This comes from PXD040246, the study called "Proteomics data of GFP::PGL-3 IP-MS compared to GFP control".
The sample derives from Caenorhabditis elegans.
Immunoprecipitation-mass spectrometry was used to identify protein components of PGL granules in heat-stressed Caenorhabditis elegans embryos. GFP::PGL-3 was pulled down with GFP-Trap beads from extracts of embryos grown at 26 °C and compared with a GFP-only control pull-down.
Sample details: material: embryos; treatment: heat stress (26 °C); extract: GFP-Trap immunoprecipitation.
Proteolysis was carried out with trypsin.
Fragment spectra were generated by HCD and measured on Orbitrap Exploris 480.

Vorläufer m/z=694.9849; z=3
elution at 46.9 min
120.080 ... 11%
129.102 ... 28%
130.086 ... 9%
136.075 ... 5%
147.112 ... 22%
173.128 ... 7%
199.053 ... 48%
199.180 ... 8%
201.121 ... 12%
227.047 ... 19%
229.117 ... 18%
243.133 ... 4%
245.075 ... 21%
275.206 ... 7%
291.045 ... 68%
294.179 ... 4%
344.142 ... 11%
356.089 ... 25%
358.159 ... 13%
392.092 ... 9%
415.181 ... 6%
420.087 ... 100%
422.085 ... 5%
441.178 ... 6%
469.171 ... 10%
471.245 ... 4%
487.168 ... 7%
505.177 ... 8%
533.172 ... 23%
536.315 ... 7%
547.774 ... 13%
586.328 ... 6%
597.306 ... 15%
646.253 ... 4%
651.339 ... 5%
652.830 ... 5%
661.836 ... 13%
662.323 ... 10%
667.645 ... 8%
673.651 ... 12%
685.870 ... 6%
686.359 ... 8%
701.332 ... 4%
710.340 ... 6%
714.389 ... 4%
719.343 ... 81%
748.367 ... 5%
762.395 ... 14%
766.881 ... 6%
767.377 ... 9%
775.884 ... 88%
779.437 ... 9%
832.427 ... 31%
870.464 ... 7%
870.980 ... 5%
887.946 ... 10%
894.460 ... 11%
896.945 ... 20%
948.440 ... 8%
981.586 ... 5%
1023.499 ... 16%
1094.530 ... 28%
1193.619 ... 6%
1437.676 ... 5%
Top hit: C(+39.99)M(+15.99)ELIDEVAEDKDNFKK
ID confidence: probable, 90%
Modified residues: cyclised carbamidomethylation on C1 and oxidation on M2; Precursor mass error: +2.1 ppm; Organism: Caenorhabditis elegans; Residues the ladder does not order: C1-M2, N14-F15
Identified fragments: 120.080 imm F | 129.102 y1-H2O | 130.086 y1-NH3 | 147.112 y1 | 201.121 internal ID-CO | 227.047 b2-CH4SO | 229.117 internal ID | 243.133 internal EL | 245.075 internal DE | 275.206 y2 | 291.045 b2 | 344.142 internal DEV | 356.089 b3-CH4SO | 358.159 internal IDE | 392.092 a3 | 415.181 internal DEVA | 420.087 b3 | 469.171 b4-CH4SO | 471.245 internal ELID | 505.177 a4 | 533.172 b4 | 536.315 y4 | 547.774 y9²⁺ | 597.306 y10²⁺ | 646.253 b5 | 651.339 y5 | 652.830 y11-H2O²⁺ | 661.836 y11²⁺ | 673.651 precursor-CH4SO³⁺ | 710.340 y12-H2O²⁺ | 719.343 y12²⁺ | 766.881 y13-H2O²⁺ | 767.377 y13-NH3²⁺ | 775.884 y13²⁺ | 779.437 y6 | 832.427 y14²⁺ | 887.946 y15-H2O²⁺ | 894.460 y7 | 896.945 y15²⁺ | 1023.499 y8 | 1094.530 y9 | 1193.619 y10 | 1437.676 y12